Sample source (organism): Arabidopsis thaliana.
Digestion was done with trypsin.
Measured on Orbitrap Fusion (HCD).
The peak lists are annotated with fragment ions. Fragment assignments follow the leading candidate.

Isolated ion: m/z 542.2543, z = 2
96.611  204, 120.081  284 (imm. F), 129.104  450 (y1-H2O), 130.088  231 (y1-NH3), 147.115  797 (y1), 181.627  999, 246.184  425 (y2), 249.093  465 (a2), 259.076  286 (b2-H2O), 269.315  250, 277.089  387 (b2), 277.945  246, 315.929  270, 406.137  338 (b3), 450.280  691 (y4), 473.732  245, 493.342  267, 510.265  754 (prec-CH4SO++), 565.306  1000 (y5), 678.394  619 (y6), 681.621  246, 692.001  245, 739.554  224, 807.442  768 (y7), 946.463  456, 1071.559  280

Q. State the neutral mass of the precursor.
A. Computed: 1082.494 Da. Method: (m/z − 1.00728) × 2.

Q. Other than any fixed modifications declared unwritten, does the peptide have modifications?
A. Yes, modified as follows: oxidation on M1.

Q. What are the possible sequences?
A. M[+15.9949]EEIDGFVK
Probability: 99%
Next best: none

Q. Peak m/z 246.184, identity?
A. Ion y2 is the peak at m/z 246.184: the last 2 residues (VK), charge 1+.

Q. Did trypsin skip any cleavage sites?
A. None present.

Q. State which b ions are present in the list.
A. b2 and b3.

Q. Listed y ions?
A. y1, y2, y4, y5, y6 and y7.